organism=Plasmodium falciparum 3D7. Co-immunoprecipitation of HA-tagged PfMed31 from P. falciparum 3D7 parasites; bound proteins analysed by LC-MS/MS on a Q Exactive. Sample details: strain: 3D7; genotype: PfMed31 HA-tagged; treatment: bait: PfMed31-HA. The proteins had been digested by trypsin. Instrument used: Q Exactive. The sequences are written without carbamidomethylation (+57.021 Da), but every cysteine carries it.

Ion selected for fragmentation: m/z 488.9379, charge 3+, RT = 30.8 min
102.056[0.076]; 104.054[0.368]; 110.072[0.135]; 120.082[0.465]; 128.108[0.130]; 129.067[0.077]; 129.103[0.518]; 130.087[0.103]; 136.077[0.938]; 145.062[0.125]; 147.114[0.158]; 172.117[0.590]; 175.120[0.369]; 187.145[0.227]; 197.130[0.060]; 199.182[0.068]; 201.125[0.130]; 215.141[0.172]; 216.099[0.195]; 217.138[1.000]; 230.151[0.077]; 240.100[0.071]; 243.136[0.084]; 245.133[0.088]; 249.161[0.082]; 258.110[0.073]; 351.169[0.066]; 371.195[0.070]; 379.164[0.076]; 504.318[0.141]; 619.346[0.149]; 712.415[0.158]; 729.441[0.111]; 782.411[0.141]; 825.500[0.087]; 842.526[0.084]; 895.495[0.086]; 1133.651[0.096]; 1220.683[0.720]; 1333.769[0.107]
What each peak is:
- a2, 217.138
- imm. Y, 136.077
- y11, 1220.683
- y1, 175.120
- imm. M, 104.054
- int SGA, 216.099
- int EI-CO, 215.141
- y6-NH3, 712.415
- int IS, 201.125
- int SG, 145.062
- y6, 729.441
- y12, 1333.769
- y10, 1133.651
- b2, 245.133
- y7-NH3, 825.500
- int EI, 243.136
- y7, 842.526
- int GA, 129.067
- int SGAY, 379.164
- imm. E, 102.056
Best match: MISGAYLGEIVRR, probability 99%
PTMs: none
Elemental formula: C64H109N19O18S
Matched intensity: 60%
Bonds covered: 6 of 12
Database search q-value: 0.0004
Measured neutral mass: 1463.792 Da
Order not shown by the fragments: G4-Y6, G8-R12